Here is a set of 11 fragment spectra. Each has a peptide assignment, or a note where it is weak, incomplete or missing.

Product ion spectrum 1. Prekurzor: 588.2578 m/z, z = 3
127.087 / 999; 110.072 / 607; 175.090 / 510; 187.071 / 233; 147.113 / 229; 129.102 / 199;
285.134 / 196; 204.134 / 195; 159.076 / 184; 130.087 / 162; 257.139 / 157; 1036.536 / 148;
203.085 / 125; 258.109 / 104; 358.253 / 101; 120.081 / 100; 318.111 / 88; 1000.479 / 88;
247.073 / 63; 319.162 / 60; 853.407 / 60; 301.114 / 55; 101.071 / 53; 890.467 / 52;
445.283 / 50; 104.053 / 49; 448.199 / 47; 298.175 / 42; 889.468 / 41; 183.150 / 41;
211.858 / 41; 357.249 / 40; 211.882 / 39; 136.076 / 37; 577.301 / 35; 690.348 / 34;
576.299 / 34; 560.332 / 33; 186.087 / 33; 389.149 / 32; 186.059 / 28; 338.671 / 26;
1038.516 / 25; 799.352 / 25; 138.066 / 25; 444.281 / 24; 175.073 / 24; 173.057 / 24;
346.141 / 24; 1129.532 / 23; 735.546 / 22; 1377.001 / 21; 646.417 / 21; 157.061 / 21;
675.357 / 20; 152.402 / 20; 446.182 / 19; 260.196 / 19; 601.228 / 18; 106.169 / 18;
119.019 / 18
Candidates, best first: {"AMDAASSEFYNKEDGK": 0.99}
Modifications: none
Source protein: Enolase (eno, P37869)
Protein's organism: Bacillus subtilis
Observed mass: 1761.752 Da
Specificity: one end was not made by the enzyme
Labelled peaks:
ion	m/z
Imm-M	104.053
Imm-F	120.081
y1-H2O	129.102
y1-NH3	130.087
Imm-Y	136.076
y1	147.113
a2	175.090
b2	203.085
y2	204.134
internal-DAA	258.109
b3	318.111
y3	319.162
b4	389.149
y4	448.199
y5	576.299
y6	690.348
y7	853.407
y8	1000.479

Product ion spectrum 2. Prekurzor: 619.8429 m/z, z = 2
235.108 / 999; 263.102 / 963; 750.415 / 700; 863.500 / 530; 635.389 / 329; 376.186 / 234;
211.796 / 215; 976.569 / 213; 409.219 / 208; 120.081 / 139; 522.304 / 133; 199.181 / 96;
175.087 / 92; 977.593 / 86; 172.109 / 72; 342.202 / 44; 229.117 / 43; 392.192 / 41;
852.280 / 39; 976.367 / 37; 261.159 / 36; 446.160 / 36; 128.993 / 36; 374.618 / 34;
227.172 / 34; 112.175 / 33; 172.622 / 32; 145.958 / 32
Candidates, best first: {"DFLIDLIGYR(me)": 0.90}
Modifications: methylation on R10
Source protein: 2-oxoglutarate dehydrogenase E1 component (odhA, P23129)
Protein's organism: Bacillus subtilis
Observed mass: 1237.671 Da
Labelled peaks:
ion	m/z
Imm-F	120.081
y1-NH3	172.109
internal-ID	229.117
a2	235.108
internal-FL	261.159
b2	263.102
internal-LID	342.202
b3	376.186
y3-NH3	392.192
y3	409.219
y4	522.304
y5	635.389
y6	750.415
y7	863.500

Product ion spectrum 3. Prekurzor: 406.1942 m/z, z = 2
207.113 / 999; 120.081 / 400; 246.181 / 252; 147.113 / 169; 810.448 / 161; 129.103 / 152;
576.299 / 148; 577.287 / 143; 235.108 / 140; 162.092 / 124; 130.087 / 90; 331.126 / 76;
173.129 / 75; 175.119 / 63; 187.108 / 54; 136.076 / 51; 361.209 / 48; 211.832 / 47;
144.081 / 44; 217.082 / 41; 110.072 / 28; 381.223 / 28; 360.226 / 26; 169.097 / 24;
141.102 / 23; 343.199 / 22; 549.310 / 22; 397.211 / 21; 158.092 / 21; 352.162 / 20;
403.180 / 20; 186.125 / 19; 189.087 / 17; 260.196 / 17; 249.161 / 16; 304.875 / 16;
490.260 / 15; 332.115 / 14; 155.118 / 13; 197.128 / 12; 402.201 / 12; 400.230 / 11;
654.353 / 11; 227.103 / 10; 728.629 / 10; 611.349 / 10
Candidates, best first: {"SFSEN(deam)VK": 0.98}
Modifications: deamidation on N5
Source protein: Transketolase (tkt, P45694)
Protein's organism: Bacillus subtilis
Observed mass: 810.374 Da
Labelled peaks:
ion	m/z
Imm-F	120.081
y1-H2O	129.103
y1-NH3	130.087
y1	147.113
internal-SE-CO	189.087
a2	207.113
internal-SE	217.082
b2	235.108
y2	246.181
y3-H2O	343.199
y3	361.209
y5	577.287

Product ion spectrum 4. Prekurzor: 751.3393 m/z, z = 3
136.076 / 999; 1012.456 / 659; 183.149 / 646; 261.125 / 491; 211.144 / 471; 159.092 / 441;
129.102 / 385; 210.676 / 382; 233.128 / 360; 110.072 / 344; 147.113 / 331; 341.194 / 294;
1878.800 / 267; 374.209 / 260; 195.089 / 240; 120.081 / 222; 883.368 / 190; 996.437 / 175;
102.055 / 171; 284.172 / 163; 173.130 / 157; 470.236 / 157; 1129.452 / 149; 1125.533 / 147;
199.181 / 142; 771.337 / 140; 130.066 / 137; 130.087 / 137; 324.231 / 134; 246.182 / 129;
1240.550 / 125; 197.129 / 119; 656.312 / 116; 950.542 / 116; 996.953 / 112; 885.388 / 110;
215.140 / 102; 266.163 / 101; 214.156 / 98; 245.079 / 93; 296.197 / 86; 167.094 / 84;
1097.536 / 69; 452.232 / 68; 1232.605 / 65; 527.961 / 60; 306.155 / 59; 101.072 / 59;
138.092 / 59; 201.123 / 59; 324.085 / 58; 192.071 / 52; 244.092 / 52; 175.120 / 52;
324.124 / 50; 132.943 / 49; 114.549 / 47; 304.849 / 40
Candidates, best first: {"YPIISIEDGLDENDWEGHK and a sodium ion in place of a proton (+21.982 Da), position not fixed by the fragments": 0.90}
Source protein: Enolase (eno, P37869)
Protein's organism: Bacillus subtilis
Observed mass: 2250.996 Da
Labelled peaks:
ion	m/z
Imm-E	102.055
Imm-H	110.072
y1-H2O	129.102
y1-NH3	130.087
Imm-Y	136.076
y1	147.113
Imm-W	159.092
internal-GH-CO	167.094
internal-IS-CO	173.130
internal-PI-CO	183.149
internal-GH	195.089
internal-IS	201.123
internal-PI	211.144
a2	233.128
internal-EN	244.092
internal-DE	245.079
b2	261.125
y2-H2O	266.163
y2	284.172
internal-PII	324.231
y3	341.194
b3	374.209
y4-H2O	452.232
y4	470.236
y5	656.312
y6	771.337
y15++	883.368
y7	885.388
y17++	996.437
y9	1129.452
y16	1878.800

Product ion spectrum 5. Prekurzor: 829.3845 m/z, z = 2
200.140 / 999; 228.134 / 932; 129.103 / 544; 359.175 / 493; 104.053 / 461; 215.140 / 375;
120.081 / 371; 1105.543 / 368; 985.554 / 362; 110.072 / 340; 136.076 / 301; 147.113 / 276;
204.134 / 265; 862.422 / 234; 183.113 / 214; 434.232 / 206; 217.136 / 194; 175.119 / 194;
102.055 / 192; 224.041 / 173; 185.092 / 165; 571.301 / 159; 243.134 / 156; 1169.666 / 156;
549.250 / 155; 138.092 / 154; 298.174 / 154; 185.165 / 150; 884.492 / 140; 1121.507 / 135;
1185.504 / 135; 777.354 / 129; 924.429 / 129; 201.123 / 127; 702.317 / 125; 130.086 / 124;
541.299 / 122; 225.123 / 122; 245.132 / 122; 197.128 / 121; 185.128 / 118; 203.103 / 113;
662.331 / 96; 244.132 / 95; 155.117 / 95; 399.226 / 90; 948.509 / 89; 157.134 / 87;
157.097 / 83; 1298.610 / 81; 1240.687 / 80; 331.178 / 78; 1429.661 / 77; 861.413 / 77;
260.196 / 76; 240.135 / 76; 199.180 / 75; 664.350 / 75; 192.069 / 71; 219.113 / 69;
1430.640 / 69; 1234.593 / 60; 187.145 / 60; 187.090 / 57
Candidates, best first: {"NLMLNM(ox)FDIDTEGK with an M+1 precursor": 0.99}
Modifications: oxidation on M6
Source protein: Probable NADH-dependent butanol dehydrogenase 2 (yugK, O05240)
Protein's organism: Bacillus subtilis
Observed mass: 1656.754 Da (M+1 peak)
Labelled peaks:
ion	m/z
Imm-E	102.055
Imm-M	104.053
Imm-F	120.081
y1-H2O	129.103
y1-NH3	130.086
y1	147.113
a2	200.140
y2	204.134
internal-LM-CO	217.136
b2	228.134
internal-LM	245.132
a3	331.178
b3	359.175
y4	434.232
y5	549.250
y6	662.331
y7	777.354
y8	924.429
y10-CH4SO	1121.507
y10	1185.504
y11-CH4SO	1234.593
y11	1298.610
y12	1429.661

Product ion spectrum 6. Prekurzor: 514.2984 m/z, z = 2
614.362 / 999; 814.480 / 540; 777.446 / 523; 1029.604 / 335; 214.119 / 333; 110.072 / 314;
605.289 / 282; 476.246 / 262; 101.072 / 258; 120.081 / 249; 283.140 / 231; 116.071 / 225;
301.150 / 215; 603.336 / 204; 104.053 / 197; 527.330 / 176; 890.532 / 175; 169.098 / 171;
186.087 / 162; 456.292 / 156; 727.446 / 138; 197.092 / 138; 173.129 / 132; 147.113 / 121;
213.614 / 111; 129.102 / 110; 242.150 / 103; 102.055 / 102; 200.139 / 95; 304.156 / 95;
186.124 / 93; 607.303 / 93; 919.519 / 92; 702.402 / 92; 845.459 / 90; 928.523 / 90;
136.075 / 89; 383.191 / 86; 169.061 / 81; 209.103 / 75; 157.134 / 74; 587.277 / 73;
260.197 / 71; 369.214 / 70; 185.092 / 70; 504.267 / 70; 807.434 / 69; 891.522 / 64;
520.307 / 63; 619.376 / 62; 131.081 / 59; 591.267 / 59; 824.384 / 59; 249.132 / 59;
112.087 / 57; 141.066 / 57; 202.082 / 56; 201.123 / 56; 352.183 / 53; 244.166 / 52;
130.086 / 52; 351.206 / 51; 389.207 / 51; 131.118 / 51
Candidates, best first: {"VNSISAGPIR(me)": 0.85}
Modifications: methylation on R10
Source protein: Enoyl-[acyl-carrier-protein] reductase [NADH] FabI (fabI, P54616)
Protein's organism: Bacillus subtilis
Observed mass: 1026.582 Da
Labelled peaks:
ion	m/z
a2	186.124
b2-NH3	197.092
b2	214.119
b3-H2O	283.140
b3	301.150
y4	456.292
y5	527.330
y6	614.362
y7	727.446
y8	814.480
y9	928.523

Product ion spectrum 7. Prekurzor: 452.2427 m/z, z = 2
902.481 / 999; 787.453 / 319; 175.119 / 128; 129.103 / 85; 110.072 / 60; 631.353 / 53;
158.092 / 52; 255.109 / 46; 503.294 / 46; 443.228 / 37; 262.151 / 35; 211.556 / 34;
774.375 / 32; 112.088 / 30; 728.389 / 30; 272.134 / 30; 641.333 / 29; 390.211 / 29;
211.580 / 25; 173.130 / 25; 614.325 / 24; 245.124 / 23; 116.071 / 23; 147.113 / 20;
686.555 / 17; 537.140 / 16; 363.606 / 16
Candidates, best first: {"DRQLQSR with an M+1 precursor": 0.90}
Modifications: none
Source protein: Chromosome partition protein Smc (smc, P51834)
Protein's organism: Bacillus subtilis
Observed mass: 902.471 Da (M+1 peak)
Labelled peaks:
ion	m/z
Imm-R-NH3	112.088
y1-NH3	158.092
y1	175.119
y2-NH3	245.124
b2-NH3	255.109
y2	262.151
b2	272.134
y3	390.211
precursor-NH3++	443.228
y4	503.294
y5-NH3	614.325
y5	631.353
b5	641.333
y6	787.453
precursor	902.481

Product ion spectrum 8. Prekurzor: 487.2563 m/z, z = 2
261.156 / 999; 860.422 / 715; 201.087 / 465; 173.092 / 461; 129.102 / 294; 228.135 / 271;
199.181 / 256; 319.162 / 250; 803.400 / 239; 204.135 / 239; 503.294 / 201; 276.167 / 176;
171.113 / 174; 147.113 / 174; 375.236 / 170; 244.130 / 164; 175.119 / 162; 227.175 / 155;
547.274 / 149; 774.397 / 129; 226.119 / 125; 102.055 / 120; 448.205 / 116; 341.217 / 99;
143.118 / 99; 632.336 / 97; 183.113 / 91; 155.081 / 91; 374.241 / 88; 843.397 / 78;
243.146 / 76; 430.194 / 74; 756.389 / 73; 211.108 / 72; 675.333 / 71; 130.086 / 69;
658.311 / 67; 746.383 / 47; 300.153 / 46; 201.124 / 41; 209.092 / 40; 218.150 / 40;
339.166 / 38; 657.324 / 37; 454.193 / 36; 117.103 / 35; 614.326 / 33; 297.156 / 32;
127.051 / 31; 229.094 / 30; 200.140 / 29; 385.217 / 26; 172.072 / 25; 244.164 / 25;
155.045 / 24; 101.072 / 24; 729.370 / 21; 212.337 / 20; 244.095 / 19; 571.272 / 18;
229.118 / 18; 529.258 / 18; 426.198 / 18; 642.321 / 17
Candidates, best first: {"LGQ(deam)GRENAK": 0.60, "LGQGREN(deam)AK": 0.15}
Observed mass: 972.498 Da
Labelled peaks, taking the likeliest candidate:
ion	m/z
Imm-E	102.055
y1-H2O	129.102
y1-NH3	130.086
a2	143.118
y1	147.113
b2	171.113
y2-H2O	200.140
y2-NH3	201.124
y2	218.150
internal-GQ(deam)G	244.095
b3	300.153
b4-H2O	339.166
a6	614.326
b6	642.321
y7	803.400
y8-NH3	843.397
y8	860.422

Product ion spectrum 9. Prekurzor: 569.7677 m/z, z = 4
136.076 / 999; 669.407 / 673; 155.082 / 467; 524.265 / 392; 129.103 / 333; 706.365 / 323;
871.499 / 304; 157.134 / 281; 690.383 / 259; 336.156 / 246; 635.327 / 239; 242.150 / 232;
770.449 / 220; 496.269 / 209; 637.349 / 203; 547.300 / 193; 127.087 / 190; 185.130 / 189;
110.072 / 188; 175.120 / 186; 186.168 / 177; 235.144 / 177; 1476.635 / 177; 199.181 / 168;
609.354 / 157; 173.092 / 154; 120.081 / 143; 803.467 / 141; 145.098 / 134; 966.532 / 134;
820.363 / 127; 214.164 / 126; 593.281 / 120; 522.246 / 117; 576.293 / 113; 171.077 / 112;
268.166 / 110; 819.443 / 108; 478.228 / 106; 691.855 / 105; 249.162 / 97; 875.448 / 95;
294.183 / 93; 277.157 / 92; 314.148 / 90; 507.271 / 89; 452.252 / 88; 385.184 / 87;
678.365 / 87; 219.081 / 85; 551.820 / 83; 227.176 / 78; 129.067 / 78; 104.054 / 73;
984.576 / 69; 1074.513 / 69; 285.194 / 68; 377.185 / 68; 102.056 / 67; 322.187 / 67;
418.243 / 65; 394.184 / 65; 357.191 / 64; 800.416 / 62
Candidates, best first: {"RYGFIYVDRDN(-nh3)EGNGTFNR": 0.15, "RYGFIYVDRDNEGN(-nh3)GTFNR": 0.15}
Observed mass: 2275.042 Da
Labelled peaks, taking the likeliest candidate:
ion	m/z
Imm-E	102.056
Imm-F	120.081
Imm-Y	136.076
y1	175.120
a4	496.269
b4	524.265
y5-H2O	576.293
a5	609.354
b5	637.349
b6	800.416
y14++	820.363

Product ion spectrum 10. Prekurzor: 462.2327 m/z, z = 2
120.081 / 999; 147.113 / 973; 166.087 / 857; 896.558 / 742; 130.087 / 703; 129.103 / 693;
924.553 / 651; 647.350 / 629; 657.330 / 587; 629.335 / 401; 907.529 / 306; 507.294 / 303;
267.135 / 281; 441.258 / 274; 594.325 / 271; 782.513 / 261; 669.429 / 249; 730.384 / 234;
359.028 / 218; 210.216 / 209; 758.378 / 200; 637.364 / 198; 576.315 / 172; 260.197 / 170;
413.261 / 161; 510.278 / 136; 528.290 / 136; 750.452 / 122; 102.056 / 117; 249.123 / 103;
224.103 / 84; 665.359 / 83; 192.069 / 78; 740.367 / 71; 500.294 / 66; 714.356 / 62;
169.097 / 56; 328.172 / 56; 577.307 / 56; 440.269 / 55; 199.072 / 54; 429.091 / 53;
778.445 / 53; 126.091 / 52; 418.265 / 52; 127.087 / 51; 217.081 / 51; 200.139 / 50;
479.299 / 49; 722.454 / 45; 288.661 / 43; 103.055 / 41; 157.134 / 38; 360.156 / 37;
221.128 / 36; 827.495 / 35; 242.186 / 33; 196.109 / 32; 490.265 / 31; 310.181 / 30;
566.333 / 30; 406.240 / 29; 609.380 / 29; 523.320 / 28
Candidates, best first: {"RGGGISETF": 0.99}
Modifications: none
Source protein: Large ribosomal subunit protein bL19 (rplS, O31742)
Protein's organism: Bacillus subtilis
Observed mass: 922.451 Da
Specificity: one end was not made by the enzyme
Labelled peaks:
ion	m/z
Imm-E	102.056
Imm-F	120.081
y1	166.087
y2-H2O	249.123
y2	267.135
b4	328.172
a5	413.261
b5	441.258
a6	500.294
b6-H2O	510.278
b6	528.290
a7	629.335
b7	657.330
a8	730.384
b8-H2O	740.367
b8	758.378

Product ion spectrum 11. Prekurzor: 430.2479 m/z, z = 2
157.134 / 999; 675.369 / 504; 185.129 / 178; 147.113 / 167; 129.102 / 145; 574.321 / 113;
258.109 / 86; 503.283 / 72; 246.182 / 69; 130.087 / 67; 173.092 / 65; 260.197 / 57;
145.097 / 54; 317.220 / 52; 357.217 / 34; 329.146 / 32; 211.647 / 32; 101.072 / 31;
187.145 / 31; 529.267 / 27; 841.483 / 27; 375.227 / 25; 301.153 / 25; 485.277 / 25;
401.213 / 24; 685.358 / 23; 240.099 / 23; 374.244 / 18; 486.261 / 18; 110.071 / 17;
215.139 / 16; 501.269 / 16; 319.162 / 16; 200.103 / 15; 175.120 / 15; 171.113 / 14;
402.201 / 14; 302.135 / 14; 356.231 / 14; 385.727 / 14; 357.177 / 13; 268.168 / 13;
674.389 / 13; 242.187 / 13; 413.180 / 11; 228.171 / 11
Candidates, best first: {"AITAQ(deam)QVK": 0.80, "AITAQQ(deam)VK": 0.20}
Source protein: Elongation factor Ts (tsf, P80700)
Protein's organism: Bacillus subtilis
Observed mass: 858.481 Da
Labelled peaks, taking the likeliest candidate:
ion	m/z
Imm-Q	101.072
y1-H2O	129.102
y1-NH3	130.087
internal-TA-CO	145.097
y1	147.113
a2	157.134
internal-TA	173.092
b2	185.129
internal-IT-CO	187.145
internal-IT	215.139
y2-H2O	228.171
y2	246.182
internal-Q(deam)Q	258.109
b3-H2O	268.168
internal-TAQ(deam)	302.135
internal-AQ(deam)Q	329.146
y3-H2O	356.231
internal-Q(deam)QV	357.177
b4	357.217
y3	374.244
y7-H2O++	385.727
y4-H2O	485.277
b5	486.261
y4	503.283
y5	574.321
y6	675.369

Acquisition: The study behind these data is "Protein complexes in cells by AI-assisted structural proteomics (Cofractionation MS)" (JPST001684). The biological material was derived from Bacillus subtilis subsp. subtilis str. 168. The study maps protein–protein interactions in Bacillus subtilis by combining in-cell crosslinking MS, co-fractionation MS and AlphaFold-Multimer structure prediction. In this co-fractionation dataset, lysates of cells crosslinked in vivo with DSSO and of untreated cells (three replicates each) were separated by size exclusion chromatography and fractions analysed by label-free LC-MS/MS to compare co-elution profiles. Cleaved with trypsin. Note that the instrument was Q Exactive.